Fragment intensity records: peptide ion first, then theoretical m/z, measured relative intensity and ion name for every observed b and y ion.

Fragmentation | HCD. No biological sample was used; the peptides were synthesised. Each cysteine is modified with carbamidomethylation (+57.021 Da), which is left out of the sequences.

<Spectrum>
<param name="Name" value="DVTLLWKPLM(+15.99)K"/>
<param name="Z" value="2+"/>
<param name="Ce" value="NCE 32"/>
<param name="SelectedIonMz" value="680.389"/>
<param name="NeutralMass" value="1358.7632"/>
<mz>147.11 215.10 294.15 316.15 407.23 409.73 429.23 466.28 504.29 522.82 542.32 573.34 622.88 632.38 728.40 818.46 931.54 953.55 1044.63 1145.68</mz>
<intensity>10.2 45.6 15.0 73.4 3.1 3.1 32.7 13.1 100.0 12.0 15.1 27.9 1.8 38.6 5.5 67.5 43.1 1.9 16.2 14.1</intensity>
<ion>"y1" "b2" "y2" "b3" "y3" "y6 2+" "b4" "y7 2+" "y4" "y8 2+" "b5" "y9 2+" "y10 2+" "y5" "b6" "y6" "y7" "b8" "y8" "y9"</ion>
</Spectrum>

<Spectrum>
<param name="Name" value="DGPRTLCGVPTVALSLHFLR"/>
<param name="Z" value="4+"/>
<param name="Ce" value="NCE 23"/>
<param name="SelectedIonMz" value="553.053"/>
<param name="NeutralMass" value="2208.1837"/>
<mz>173.06 175.12 286.67 288.20 320.67 400.69 418.58 429.20 435.27 443.27 451.61 478.73 478.79 523.96 527.26 527.26 528.32 572.33 578.85 627.37 640.34 641.34 676.91 679.72 685.41 705.42 772.45 785.43 800.37 819.44 857.39 885.53 956.46 1055.64</mz>
<intensity>0.2 0.6 0.3 0.6 1.0 2.6 42.6 10.9 1.7 1.0 0.3 11.1 0.6 0.4 0.5 0.5 4.2 2.4 3.4 100.0 2.9 1.1 0.5 1.3 0.9 3.1 3.5 2.3 3.0 0.5 21.8 2.5 13.6 1.5</intensity>
<ion>"b2" "y1" "y4 2+" "y2" "b6 2+" "b7 2+" "y11 3+" "b8 2+" "y3" "y7 2+" "y12 3+" "b9 2+" "y8 2+" "y14 3+" "b5" "b10 2+" "y9 2+" "y4" "y10 2+" "y11 2+" "b6" "b18 3+" "y12 2+" "y18 3+" "y5" "y13 2+" "y6" "y14 2+" "b7" "b16 2+" "b8" "y7" "b9" "y9"</ion>
</Spectrum>

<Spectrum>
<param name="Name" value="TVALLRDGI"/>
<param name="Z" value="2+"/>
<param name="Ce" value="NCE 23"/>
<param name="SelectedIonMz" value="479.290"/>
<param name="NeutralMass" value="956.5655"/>
<mz>132.10 189.12 201.12 272.16 304.15 343.71 379.23 385.24 413.74 428.77 460.25 498.33 573.34 654.43 686.42 757.46 769.46 826.48 856.53</mz>
<intensity>0.7 0.4 35.3 11.5 0.6 0.4 3.1 3.0 0.4 1.3 4.8 0.4 16.4 1.4 14.8 100.0 0.3 1.3 1.2</intensity>
<ion>"y1" "y2" "b2" "b3" "y3" "y6 2+" "y7 2+" "b4" "b8 2+" "y8 2+" "y4" "b5" "y5" "b6" "y6" "y7" "b7" "b8" "y8"</ion>
</Spectrum>

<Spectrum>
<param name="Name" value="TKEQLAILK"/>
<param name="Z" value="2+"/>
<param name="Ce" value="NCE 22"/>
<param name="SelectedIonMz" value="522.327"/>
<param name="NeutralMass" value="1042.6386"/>
<mz>147.11 230.15 260.20 359.19 373.28 392.73 444.32 471.80 487.25 557.40 600.34 671.37 685.46 784.46 814.50 897.54</mz>
<intensity>29.2 49.0 25.0 10.2 9.3 1.5 9.7 20.2 3.4 7.7 5.9 9.2 14.6 30.2 100.0 25.5</intensity>
<ion>"y1" "b2" "y2" "b3" "y3" "b7 2+" "y4" "y8 2+" "b4" "y5" "b5" "b6" "y6" "b7" "y7" "b8"</ion>
</Spectrum>

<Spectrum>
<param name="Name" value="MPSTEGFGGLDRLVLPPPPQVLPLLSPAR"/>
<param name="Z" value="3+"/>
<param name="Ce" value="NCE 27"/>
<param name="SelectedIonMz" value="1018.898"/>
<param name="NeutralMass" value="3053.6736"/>
<mz>175.12 229.10 316.13 343.21 377.23 417.18 430.24 433.78 543.32 546.22 595.87 603.24 624.79 644.39 681.33 692.92 730.86 741.45 750.31 753.46 787.41 797.99 807.33 835.93 866.55 884.46 932.98 965.61 981.51 1039.63 1045.54 1092.47 1093.67 1095.07 1124.68 1151.62 1153.19 1190.73 1226.73 1255.24 1287.78 1319.76 1361.65 1370.28 1384.83 1413.80 1460.72 1462.32 1481.88 1573.80 1594.97 1670.86 1767.91</mz>
<intensity>0.6 1.4 1.2 0.6 0.9 0.7 0.8 0.2 0.6 2.0 1.7 0.5 1.6 22.6 6.3 18.7 8.9 100.0 0.7 8.3 11.9 4.4 0.2 8.4 2.3 7.5 3.0 1.2 0.4 0.5 0.4 0.2 0.6 0.8 0.8 0.8 2.8 6.2 0.8 2.8 9.1 0.9 0.5 0.8 8.8 1.7 3.2 0.3 8.0 19.4 0.8 0.9 0.3</intensity>
<ion>"y1" "b2" "b3" "y3" "y7 2+" "b4" "y4" "y8 2+" "y5" "b5" "y11 2+" "b6" "b12 2+" "y12 2+" "b13 2+" "y13 2+" "b14 2+" "y14 2+" "b7" "y7" "b15 2+" "y15 2+" "b8" "b16 2+" "y8" "b17 2+" "b18 2+" "y9" "b19 2+" "y19 2+" "b20 2+" "b11" "y10" "b21 2+" "y21 2+" "b22 2+" "y22 2+" "y11" "y23 2+" "y24 2+" "y12" "y25 2+" "b13" "y26 2+" "y13" "y27 2+" "b14" "y28 2+" "y14" "b15" "y15" "b16" "b17"</ion>
</Spectrum>

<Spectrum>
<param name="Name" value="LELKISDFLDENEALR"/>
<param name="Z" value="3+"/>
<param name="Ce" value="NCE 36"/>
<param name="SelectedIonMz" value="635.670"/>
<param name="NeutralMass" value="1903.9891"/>
<mz>175.12 243.13 288.20 356.22 359.24 400.23 484.31 488.28 597.40 602.33 684.43 731.37 799.46 846.40 946.52 959.48 1106.55 1308.61 1421.69</mz>
<intensity>35.2 27.1 15.2 8.2 27.2 2.3 7.7 25.4 11.4 47.5 1.9 44.2 18.7 100.0 22.4 14.2 2.1 2.9 3.2</intensity>
<ion>"y1" "b2" "y2" "b3" "y3" "b7 2+" "b4" "y4" "b5" "y5" "b6" "y6" "b7" "y7" "b8" "y8" "y9" "y11" "y12"</ion>
</Spectrum>

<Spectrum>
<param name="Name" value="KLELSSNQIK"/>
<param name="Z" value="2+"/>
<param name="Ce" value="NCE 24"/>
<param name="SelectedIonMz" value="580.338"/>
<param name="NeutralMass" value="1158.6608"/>
<mz>147.11 242.19 260.20 371.23 388.26 395.23 450.74 484.31 502.30 516.29 571.34 589.33 676.36 772.42 789.45 900.48 918.49 1013.56 1031.57</mz>
<intensity>18.8 27.4 8.1 16.5 2.9 5.4 10.8 15.4 2.5 2.1 31.9 13.4 38.6 6.7 34.4 27.8 100.0 27.4 83.6</intensity>
<ion>"y1" "b2" "y2" "b3" "y3" "y7 2+" "b8 2+" "b4" "y4" "y9 2+" "b5" "y5" "y6" "b7" "y7" "b8" "y8" "b9" "y9"</ion>
</Spectrum>